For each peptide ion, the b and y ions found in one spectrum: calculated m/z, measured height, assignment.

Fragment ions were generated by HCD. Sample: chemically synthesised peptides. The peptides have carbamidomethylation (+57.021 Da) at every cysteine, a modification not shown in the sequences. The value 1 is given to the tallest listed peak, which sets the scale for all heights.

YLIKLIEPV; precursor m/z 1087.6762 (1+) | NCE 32
215.139[0.086] [y2]
277.155[0.742] [b2]
344.182[0.009] [y3]
390.239[0.396] [b3]
518.334[0.331] [b4]
631.418[1.000] [b5]
698.445[0.118] [y6]
744.502[0.582] [b6]
811.529[0.025] [y7]
873.544[0.627] [b7]
970.597[0.026] [b8]

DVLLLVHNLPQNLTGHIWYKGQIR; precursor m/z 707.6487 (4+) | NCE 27
175.119[0.059] [y1]
215.103[0.779] [b2]
288.203[0.008] [y2]
301.193[0.018] [y5++]
328.187[0.621] [b3]
382.724[0.009] [y6++]
395.745[0.008] [b7++]
441.271[0.258] [b4]
452.766[0.042] [b8++]
453.582[0.020] [y11+++]
473.283[0.106] [y4]
475.764[0.020] [y7++]
491.277[0.021] [y12+++]
509.308[0.029] [b9++]
529.291[0.027] [y13+++]
532.306[0.056] [y8++]
554.355[0.100] [b5]
557.835[0.017] [b10++]
571.978[0.008] [y14+++]
600.835[0.062] [y9++]
601.378[0.059] [y5]
604.329[0.884] [y15+++]
621.864[0.030] [b11++]
629.346[0.169] [y10++]
642.023[0.027] [y16+++]
653.423[0.033] [b6]
678.885[0.049] [b12++]
679.870[0.644] [y11++]
725.724[0.372] [y18+++]
735.427[0.085] [b13++]
736.412[0.238] [y12++]
758.747[0.333] [y19+++]
764.441[0.099] [y6]
790.482[0.030] [b7]
793.434[0.522] [y13++]
796.441[0.615] [y20+++]
834.136[0.877] [y21+++]
857.463[0.145] [y14++]
871.831[1.000] [y22+++]
882.991[0.009] [b16++]
904.525[0.231] [b8]
905.989[0.790] [y15++]
939.533[0.014] [b17++]
950.521[0.184] [y7]
962.531[0.106] [y16++]
1017.609[0.542] [b9]
1019.553[0.108] [y17++]
1063.605[0.066] [y8]
1088.082[0.087] [y18++]
1137.616[0.018] [y19++]
1200.664[0.008] [y9]
1242.720[0.018] [b11]
1257.685[0.023] [y10]
1356.763[0.010] [b12]
1356.777[0.010] [y23++]
1358.733[0.017] [y11]

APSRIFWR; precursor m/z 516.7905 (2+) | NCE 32
169.097[0.139] [b2]
175.119[1.000] [y1]
361.198[0.102] [y2]
389.230[0.051] [y5++]
412.230[0.153] [b4]
432.746[0.053] [y6++]
481.272[0.205] [y7++]
525.314[0.098] [b5]
621.351[0.446] [y4]
672.383[0.354] [b6]
858.462[0.363] [b7]